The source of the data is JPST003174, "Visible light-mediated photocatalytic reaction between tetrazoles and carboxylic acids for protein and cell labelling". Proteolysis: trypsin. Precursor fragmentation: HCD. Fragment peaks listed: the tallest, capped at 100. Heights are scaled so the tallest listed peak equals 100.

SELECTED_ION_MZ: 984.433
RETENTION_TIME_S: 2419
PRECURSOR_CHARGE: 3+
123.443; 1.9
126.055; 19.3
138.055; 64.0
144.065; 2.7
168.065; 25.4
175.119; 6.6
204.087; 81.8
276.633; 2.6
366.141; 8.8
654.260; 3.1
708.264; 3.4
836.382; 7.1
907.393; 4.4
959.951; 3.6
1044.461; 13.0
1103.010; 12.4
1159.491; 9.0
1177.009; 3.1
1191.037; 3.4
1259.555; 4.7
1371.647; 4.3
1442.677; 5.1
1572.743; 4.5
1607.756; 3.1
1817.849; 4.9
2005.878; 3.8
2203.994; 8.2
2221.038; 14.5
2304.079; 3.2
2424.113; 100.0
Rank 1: TN[Glycan:HexNAc2Hex2]STFVEALVDHAKEEC[Carbamidomethyl]DR
Estimated probability: 90%
Mods: an N-glycan of composition HexNAc2Hex2 on N2 and carbamidomethylation on C17 | Molecular formula: C120H191N29O55S | Theoretical neutral mass: 2950.2761 Da | Cleavages seen: 9 of 18 | Source protein: Prosaposin (PSAP, P26779) | Taxon: Bos taurus | Neutral mass: 2950.277 Da
Peaks accounted for: 138.06 oxonium HexNAc fragment, 144.07 oxonium HexNAc fragment, 168.07 oxonium HexNAc-2H2O, 175.12 y1, 204.09 oxonium HexNAc, 366.14 oxonium HexHexNAc, 708.26 y5, 907.39 y7, 959.95 y16++, 1044.46 y8, 1159.49 y9, 1371.65 y11, 1442.68 y12, 1817.85 y15, 2221.04 Y0, 2424.11 Y1